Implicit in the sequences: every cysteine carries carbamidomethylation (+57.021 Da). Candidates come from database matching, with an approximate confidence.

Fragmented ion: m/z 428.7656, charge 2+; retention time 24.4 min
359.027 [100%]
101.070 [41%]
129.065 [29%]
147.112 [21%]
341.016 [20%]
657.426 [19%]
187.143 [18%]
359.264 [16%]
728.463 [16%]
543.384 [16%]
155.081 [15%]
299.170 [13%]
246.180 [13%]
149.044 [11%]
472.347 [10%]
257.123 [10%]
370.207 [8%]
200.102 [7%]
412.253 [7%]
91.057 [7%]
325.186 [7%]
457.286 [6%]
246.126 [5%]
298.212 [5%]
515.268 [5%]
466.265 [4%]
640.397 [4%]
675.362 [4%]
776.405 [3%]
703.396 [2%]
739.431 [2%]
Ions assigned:
101.07,a2
129.07,b2
147.11,y1
657.43,y6
359.26,y3
728.46,y7
543.38,y5
299.17,NAL internal
246.18,y2
472.35,y4
257.12,AAN internal
370.21,ANAL internal
200.10,b3
412.25,NALL internal
298.21,ALL internal
640.40,y6-NH3
Best candidate: GAANALLVK (prob. 99%)
Precursor error: -1.3 ppm | Organism: Mycolicibacterium smegmatis | Precursor neutral mass: 855.517 Da

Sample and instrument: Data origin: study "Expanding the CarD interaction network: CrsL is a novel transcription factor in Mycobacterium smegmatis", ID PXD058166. The sample comes from Mycolicibacterium smegmatis. Recorded for this sample: material: cells; genotype: ApeB-FLAG; treatment: anhydrotetracycline induction; dose: 10 ng/mL anhydrotetracycline; time: stationary phase (24 h); medium: Middlebrook 7H9 with 0.2% glycerol and 0.05% Tween 80; extract: anti-FLAG immunoprecipitation eluate. Digestion was done with trypsin. Mass spectrometer Orbitrap Fusion Lumos, fragmentation HCD.